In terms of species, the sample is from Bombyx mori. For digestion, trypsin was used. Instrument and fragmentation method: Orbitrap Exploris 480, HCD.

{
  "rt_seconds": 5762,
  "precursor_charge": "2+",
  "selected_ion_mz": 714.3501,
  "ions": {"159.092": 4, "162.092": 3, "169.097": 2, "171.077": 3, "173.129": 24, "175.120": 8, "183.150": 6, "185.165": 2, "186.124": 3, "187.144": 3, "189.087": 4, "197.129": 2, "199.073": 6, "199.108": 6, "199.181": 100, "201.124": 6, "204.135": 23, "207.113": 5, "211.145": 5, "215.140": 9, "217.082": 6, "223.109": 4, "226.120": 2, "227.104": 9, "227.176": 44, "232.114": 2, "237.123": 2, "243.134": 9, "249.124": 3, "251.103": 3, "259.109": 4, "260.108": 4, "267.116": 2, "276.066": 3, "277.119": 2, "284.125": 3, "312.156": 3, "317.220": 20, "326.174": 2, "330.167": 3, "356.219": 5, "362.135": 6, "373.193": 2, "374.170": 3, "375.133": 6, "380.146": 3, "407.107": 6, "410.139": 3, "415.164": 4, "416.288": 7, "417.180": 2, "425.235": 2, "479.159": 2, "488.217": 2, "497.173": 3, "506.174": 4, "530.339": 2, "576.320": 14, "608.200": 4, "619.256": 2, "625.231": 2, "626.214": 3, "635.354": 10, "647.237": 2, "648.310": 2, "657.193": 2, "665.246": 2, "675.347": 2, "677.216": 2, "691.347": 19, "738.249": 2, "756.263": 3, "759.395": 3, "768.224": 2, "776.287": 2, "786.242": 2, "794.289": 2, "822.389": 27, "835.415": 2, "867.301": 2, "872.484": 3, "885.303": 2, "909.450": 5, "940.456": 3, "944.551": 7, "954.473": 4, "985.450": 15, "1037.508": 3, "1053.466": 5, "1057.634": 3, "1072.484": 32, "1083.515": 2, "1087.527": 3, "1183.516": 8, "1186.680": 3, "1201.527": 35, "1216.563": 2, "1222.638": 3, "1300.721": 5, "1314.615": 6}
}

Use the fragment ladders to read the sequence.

The neutral mass of the precursor (m/z 714.3501, 2+) is 1426.686 Da.

y series, C-terminal end first, starting from the mass of water plus a proton (19.018):
y2 204.135: +185.117 = maybe G + K; order not shown
y3 317.220: +113.085 = L/I
y4 416.288: +99.068 = V
y5 576.320: +160.032 = C(+57.02)
y6 691.347: +115.027 = D
y7 822.389: +131.042 = M
y8 985.450: +163.061 = Y
y9 1072.484: +87.034 = S
y10 1201.527: +129.043 = E
y11 1314.615: +113.088 = L/I
From the last y ion to the whole peptide (MH+): 113.08 = L/I

b fragments, read from the N-terminus, starting with one proton (1.007):
b2 227.176: +226.169 = possibly L/I + L/I
b3 356.219: +129.043 = E

The steps fix LLESYMDC[Carbamidomethyl]VL(185.117 Da), where a mass stands for residues that they leave open. I and L are not distinguished.

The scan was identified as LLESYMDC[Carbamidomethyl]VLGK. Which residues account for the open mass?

185.117 Da is GK, whose residues add up to 185.116.
Total: 1426.684 Da calculated, 1426.686 Da from the precursor.

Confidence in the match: high, 99%
Fragment ions: 186.124 y2-H2O, 189.087 int ES-CO, 199.073 int ES-H2O, 199.181 a2, 204.135 y2, 215.140 int LE-CO, 217.082 int ES, 223.109 int SY-CO, 227.176 b2, 232.114 int C[Carbamidomethyl]V-CO, 243.134 int LE, 251.103 int SY, 260.108 int C[Carbamidomethyl]V, 276.066 int DC[Carbamidomethyl], 312.156 int LES-H2O, 317.220 y3, 330.167 int LES, 356.219 b3, 362.135 int ESY-H2O, 373.193 int C[Carbamidomethyl]VL, 375.133 int DC[Carbamidomethyl]V, 380.146 int ESY, 407.107 int MDC[Carbamidomethyl], 410.139 int YMD, 416.288 y4, 488.217 int DC[Carbamidomethyl]VL, 497.173 int SYMD, 506.174 int MDC[Carbamidomethyl]V, 576.320 y5, 691.347 y6, 822.389 y7, 985.450 y8, 1072.484 y9, 1183.516 y10-H2O, 1201.527 y10, 1314.615 y11